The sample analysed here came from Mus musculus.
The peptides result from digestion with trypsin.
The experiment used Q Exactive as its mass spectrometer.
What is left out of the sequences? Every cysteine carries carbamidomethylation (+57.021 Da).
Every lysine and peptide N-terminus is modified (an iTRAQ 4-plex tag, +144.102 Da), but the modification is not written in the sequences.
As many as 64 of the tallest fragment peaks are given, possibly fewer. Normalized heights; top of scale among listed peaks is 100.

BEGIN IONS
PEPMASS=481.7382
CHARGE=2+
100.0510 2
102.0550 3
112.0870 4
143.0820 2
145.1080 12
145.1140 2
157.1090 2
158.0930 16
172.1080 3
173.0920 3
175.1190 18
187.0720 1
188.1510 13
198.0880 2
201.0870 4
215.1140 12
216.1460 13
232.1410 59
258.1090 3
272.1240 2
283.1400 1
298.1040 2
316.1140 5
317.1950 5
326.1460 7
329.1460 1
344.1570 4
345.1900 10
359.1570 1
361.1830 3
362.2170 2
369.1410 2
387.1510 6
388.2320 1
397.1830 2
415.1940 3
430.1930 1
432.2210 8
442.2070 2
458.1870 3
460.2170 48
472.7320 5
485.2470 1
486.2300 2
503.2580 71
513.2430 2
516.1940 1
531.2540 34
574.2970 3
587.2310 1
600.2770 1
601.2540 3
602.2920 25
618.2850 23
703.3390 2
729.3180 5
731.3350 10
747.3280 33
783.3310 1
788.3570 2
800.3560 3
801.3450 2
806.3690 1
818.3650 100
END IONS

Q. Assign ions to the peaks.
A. y5 (503.26), y2 (232.14), b3 (460.22), b4 (531.25), y7 (747.33), b5 (602.29), y6 (618.29), y1 (175.12), y1-NH3 (158.09), a1 (188.15), b1 (216.15), y2-NH3 (215.11), whole tag (145.11), b6 (731.34), b2 (345.19), y4 (432.22), internal-EDAA (387.15), internal-EDA (316.11), y7-H2O (729.32), a2 (317.20), precursor-H2O(2+) (472.73), y3-NH3 (344.16), internal-AE (201.09), imm R-NH3 (112.09), y3 (361.18), internal-DAA (258.11), y4-NH3 (415.19), internal-AE-CO (173.09), imm E (102.06), y6-NH3 (601.25), a5 (574.30), a6 (703.34), y5-NH3 (486.23), b7 (788.36), b3-H2O (442.21), y1-H2O (157.11), b4-H2O (513.24), internal-EDA-H2O (298.10), internal-AAE (272.12), internal-AA (143.08), internal-DA (187.07), y5-H2O (485.25), internal-AAEG (329.15), y6-H2O (600.28)

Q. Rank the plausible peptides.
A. AEDAAEGR
Probability correct: 0.99

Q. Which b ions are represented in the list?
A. b1, b2, b3, b4, b5, b6 and b7.